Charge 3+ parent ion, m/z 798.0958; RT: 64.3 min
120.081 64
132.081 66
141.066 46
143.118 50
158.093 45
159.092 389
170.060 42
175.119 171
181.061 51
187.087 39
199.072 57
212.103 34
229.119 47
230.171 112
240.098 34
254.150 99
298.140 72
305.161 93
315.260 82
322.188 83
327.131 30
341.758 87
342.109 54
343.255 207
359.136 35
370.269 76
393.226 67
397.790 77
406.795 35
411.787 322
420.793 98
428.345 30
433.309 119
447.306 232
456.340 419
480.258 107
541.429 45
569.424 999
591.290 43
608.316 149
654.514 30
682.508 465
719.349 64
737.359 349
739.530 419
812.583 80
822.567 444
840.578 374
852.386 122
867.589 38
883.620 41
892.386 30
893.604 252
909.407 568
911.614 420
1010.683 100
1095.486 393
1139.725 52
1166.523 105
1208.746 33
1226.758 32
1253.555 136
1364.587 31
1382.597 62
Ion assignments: immonium F (120.081), y1-NH3 (158.093), immonium W (159.092), y1 (175.119), internal-VE (229.119), whole tag (230.171), y2-NH3 (305.161), a1 (315.260), y2 (322.188), b1 (343.255), internal-WGD (359.136), y3 (393.226), a2 (428.345), b2 (456.340), y4 (480.258), a3 (541.429), b3 (569.424), y5-NH3 (591.290), y5 (608.316), a4 (654.514), b4 (682.508), y6-H2O (719.349), y6 (737.359), b5 (739.530), a6 (812.583), b6-H2O (822.567), b6 (840.578), y7 (852.386), a7 (883.620), y8-NH3 (892.386), b7-H2O (893.604), y8 (909.407), b7 (911.614), b8 (1010.683), y9 (1095.486), b9 (1139.725), y10 (1166.523), b10-H2O (1208.746), b10 (1226.758), y11 (1253.555), y12-H2O (1364.587), y12 (1382.597)
Sequence: [+229.1629]-ILLLGTAVESAWGDEQSAFR (99%)
Chemical formula: C105[13C]4H171N26[15N]O33
Calculated mass: 2391.2637 Da
Precursor error: +0.8 ppm
Bond coverage: 19 of 19
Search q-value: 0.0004
From protein: Gap junction alpha-1 protein (Gja1, P08050)
Organism: Rattus norvegicus
Observed mass: 2391.266 Da
Order not fixed by the main ion series: none

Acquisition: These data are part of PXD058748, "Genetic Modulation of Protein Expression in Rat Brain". organism=Rattus norvegicus. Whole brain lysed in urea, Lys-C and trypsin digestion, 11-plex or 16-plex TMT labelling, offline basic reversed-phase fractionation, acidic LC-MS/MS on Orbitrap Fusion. The sample: material: whole brain. Proteolysis: trypsin. The mass spectrometer used was Orbitrap Fusion, with HCD as the fragmentation method.